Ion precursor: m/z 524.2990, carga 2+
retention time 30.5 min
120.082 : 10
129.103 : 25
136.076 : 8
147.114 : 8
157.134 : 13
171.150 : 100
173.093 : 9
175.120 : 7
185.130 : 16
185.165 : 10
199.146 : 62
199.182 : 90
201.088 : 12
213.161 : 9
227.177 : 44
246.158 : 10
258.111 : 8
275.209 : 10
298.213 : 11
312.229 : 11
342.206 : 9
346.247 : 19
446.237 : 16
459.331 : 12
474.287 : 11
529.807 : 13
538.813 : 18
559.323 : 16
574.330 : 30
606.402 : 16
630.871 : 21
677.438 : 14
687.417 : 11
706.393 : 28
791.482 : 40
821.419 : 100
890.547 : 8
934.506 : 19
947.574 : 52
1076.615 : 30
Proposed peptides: {"IIDFLAEAR": "confident"}
Molecular formula: C48H78N12O14; Calculated mass: 1046.5760 Da; Precursor mass error: +7.1 ppm; Share of listed intensity explained: 37%; Bond coverage: 7 of 8; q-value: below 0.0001; Taxon: Acididesulfobacillus acetoxydans; Neutral mass: 1046.583 Da; Order taken from the database: A6-E7
Marked peaks: 175.120 is y1+; 246.158 is y2+; 446.237 is y4+; 559.323 is y5+; 706.393 is y6+; 821.419 is y7+; 934.506 is y8+; 227.177 is b2+; 342.206 is b3+; 199.182 is a2+; 120.082 is F immonium
Apparently also in the isolation window: VVILAEGVNAFIAKK [z=3] - 147.114 is y1+; 199.146 is b2+; 275.209 is y2+; 312.229 is b3+; 346.247 is y3+; 459.331 is y4+; 606.402 is y5+; 677.438 is y6+; 791.482 is y7+; 890.547 is y8+; 947.574 is y9+; 1076.615 is y10+

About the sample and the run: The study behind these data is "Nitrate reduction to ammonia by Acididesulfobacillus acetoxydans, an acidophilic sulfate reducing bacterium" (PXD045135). In terms of species, the sample is from Acididesulfobacillus acetoxydans. The sample: strain: DSM 29876; material: cells; medium: anoxic basal medium with glycerol and yeast extract; time: mid-exponential phase; treatment: nitrate as electron acceptor (20 mM nitrate). Proteolysis was carried out with trypsin. The measurements used Orbitrap Exploris 480 as the mass spectrometer and HCD for fragmentation.